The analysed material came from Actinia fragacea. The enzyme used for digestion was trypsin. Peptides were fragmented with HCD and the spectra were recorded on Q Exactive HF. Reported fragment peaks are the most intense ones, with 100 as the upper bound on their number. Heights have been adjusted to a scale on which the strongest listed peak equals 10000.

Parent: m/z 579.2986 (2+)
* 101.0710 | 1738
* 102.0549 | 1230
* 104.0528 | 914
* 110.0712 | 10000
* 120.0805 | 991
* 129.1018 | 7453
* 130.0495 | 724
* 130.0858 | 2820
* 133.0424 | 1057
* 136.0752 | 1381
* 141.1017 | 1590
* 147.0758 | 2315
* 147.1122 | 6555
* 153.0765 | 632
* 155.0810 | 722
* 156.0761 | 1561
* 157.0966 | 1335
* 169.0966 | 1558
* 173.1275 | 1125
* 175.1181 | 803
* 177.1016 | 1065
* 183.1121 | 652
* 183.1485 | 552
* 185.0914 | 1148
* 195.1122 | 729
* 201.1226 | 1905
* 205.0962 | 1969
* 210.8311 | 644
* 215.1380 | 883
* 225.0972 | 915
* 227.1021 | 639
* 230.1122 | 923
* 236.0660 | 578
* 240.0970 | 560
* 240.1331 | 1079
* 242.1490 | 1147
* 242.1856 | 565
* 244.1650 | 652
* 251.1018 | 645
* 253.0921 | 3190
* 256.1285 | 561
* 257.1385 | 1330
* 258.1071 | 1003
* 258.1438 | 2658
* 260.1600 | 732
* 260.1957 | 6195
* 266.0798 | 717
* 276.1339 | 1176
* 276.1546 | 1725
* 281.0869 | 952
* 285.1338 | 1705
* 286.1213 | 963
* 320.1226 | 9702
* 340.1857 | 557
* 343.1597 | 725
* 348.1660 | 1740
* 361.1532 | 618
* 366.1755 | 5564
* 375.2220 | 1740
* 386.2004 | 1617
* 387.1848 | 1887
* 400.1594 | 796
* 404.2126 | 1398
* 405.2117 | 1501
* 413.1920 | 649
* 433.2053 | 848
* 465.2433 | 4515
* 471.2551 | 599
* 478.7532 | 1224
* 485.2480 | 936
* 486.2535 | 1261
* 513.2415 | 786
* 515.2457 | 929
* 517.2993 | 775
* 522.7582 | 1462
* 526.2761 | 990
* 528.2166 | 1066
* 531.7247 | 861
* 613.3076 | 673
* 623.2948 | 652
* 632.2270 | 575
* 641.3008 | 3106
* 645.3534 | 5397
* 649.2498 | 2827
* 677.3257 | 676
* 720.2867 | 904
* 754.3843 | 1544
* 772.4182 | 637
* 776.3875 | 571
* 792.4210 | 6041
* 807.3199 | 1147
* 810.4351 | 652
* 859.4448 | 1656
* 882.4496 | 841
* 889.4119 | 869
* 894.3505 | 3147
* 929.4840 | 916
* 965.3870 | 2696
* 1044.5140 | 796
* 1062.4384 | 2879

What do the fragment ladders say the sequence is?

A neutral mass of 1156.583 Da follows from the precursor at m/z 579.2986 with charge 2+.

y ladder as read from the C-terminus, with water plus a proton (19.018) as the base:
y1 147.1122: +128.0944 = K
y2 276.1546: +129.0424 = E
y3 404.2126: +128.0580 = Q
y4 517.2993: +113.0867 = L/I
y 645.3534: +128.0541 = a gap that could be Q, or A + G
y 792.4210: +147.0676 = F
y 929.4840: +137.0630 = H
y 1044.5140: +115.0300 = D
Last y ion to whole peptide (MH+): 113.08 = L/I

Take a proton (1.007) as the start and read the b series from the N-terminus:
b 366.1755: +365.1682 = residues not identified by this step
b 513.2415: +147.0660 = F
b 641.3008: +128.0593 = a gap that could be Q, or A + G
b 754.3843: +113.0835 = L/I
b 882.4496: +128.0653 = Q
The whole peptide (MH+ - H2O) lies 257.13 above the last b ion, matching a gap that could be A + W, or E + K, or R + T

The steps fix LDHF[gap 128.0593]LQEK, where a mass stands for residues that they leave open. Each L may be isoleucine.

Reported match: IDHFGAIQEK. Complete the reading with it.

The gap of 128.0593 is GA, calculated 128.059.
The whole peptide comes to 1156.588 Da, against 1156.583 measured.

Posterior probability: 99%
Assigned peaks:
  101.0710 imm. Q
  102.0549 imm. E
  110.0712 imm. H
  120.0805 imm. F
  129.1018 y1-H2O
  130.0858 y1-NH3
  147.1122 y1
  201.1226 a2
  242.1490 internal GAI
  258.1438 y2-H2O
  276.1339 internal FGA
  276.1546 y2
  348.1660 b3-H2O
  366.1755 b3
  386.2004 y3-H2O
  387.1848 y3-NH3
  400.1594 internal DHF
  404.2126 y3
  413.1920 internal HFGA
  465.2433 y8²⁺
  485.2480 a4
  513.2415 b4
  517.2993 y4
  522.7582 y9²⁺
  613.3076 a6
  623.2948 b6-H2O
  641.3008 b6
  645.3534 y6
  754.3843 b7
  792.4210 y7
  882.4496 b8
  929.4840 y8
  1044.5140 y9